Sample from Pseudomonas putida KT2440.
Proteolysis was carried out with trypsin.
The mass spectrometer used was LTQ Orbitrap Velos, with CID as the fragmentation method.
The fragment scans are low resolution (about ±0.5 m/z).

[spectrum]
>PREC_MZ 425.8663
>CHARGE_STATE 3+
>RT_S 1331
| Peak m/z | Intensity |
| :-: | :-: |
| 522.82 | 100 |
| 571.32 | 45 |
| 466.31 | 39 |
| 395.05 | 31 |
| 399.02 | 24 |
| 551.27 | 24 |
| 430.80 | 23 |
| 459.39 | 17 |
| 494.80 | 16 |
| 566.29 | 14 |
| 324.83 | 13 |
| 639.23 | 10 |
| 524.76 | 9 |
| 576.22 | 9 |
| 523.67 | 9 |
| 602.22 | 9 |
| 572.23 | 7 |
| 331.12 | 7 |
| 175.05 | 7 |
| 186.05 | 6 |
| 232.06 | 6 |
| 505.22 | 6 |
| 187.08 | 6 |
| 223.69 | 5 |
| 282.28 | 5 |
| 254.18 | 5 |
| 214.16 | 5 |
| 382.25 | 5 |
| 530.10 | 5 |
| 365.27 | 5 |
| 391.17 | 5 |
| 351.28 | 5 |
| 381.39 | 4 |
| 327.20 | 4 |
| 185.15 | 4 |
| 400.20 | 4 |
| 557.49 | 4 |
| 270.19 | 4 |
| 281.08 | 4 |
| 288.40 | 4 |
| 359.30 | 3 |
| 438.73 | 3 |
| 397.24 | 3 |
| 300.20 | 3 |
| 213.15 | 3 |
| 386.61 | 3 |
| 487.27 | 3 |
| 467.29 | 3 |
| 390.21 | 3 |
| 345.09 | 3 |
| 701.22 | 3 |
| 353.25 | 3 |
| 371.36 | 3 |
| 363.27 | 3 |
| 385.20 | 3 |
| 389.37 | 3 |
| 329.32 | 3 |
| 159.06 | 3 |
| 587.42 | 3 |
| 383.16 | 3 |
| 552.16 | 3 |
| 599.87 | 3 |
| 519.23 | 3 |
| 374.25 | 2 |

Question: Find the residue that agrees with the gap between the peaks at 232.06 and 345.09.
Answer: The match is leucine or isoleucine (L/I): gap 113.03, residue mass 113.08.

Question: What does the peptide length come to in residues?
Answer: 11 residues long.

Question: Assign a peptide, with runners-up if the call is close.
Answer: (cam)-SSLAPDSDDRR
Reliability: fairly confident, 85%

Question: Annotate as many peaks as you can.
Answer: {"175.05": "y1", "232.06": "b2", "324.83": "y5^2", "331.12": "y2", "345.09": "b3", "430.80": "y7^2", "466.31": "y8^2", "522.82": "y9^2", "551.27": "b10^2", "566.29": "y10^2"}

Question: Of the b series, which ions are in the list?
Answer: b2, b3 and b10.

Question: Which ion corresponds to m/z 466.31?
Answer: The signal at m/z 466.31 corresponds to y8^2, namely the last 8 residues (APDSDDRR), charge 2+.

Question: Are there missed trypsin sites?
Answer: Missed cleavages: 1; C-terminal to R10.